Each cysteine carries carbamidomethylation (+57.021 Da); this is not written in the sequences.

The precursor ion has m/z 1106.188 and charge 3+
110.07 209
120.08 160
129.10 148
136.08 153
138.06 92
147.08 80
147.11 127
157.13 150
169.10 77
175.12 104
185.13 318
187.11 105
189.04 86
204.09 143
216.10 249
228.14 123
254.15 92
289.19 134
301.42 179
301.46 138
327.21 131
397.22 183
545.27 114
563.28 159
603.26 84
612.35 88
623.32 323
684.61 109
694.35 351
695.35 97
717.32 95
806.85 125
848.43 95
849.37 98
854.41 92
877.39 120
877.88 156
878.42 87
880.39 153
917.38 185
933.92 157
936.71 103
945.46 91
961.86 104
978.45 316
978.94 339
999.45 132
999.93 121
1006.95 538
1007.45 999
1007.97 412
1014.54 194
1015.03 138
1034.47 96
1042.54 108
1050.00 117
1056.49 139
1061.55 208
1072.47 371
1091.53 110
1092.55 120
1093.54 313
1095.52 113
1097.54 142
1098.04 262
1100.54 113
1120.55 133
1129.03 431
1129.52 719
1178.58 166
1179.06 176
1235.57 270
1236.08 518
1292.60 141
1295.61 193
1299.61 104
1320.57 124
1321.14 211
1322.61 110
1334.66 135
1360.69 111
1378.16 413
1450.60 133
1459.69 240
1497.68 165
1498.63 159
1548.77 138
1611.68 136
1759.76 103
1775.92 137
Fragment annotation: 147.08 is y1+, 397.22 is y3+, 623.32 is y5+, 694.35 is y6+, 1093.54 is y10+, 1295.61 is y12+, 1497.68 is y14+, 806.85 is y15++, 1759.76 is y16+, 880.39 is y16++, 978.45 is y18++, 1006.95 is y19++, 1072.47 is y20++, 1129.03 is y21++, 1235.57 is y23++, 185.13 is b2+, 563.28 is b5+, 254.15 is b3-H2O+, 545.27 is b5-H2O+, 717.32 is b7-NH3+, 1042.54 is b10-H2O+, 157.13 is a2+, 1100.54 is precursor-NH3+++, 327.21 is int LNV, 110.07 is H immonium, 120.08 is F immonium, 136.08 is Y immonium, 1007.45 is y19++ isotope, 1129.52 is y21++ isotope, 1236.08 is y23++ isotope
Top candidate: LASQYNGLNVLMGPVFDSDSDGRADAPEHIQ - confident
Modified residues: none
Formula: C142H218N40O50S
Theoretical neutral mass: 3315.5466 Da
Matched intensity: 48%
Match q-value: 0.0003

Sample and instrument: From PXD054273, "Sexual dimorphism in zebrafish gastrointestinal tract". The sample derives from Danio rerio. The sample: material: gastrointestinal tract. Proteins were proteolysed with trypsin. The instrument in this experiment was Q Exactive HF; ions were fragmented by HCD.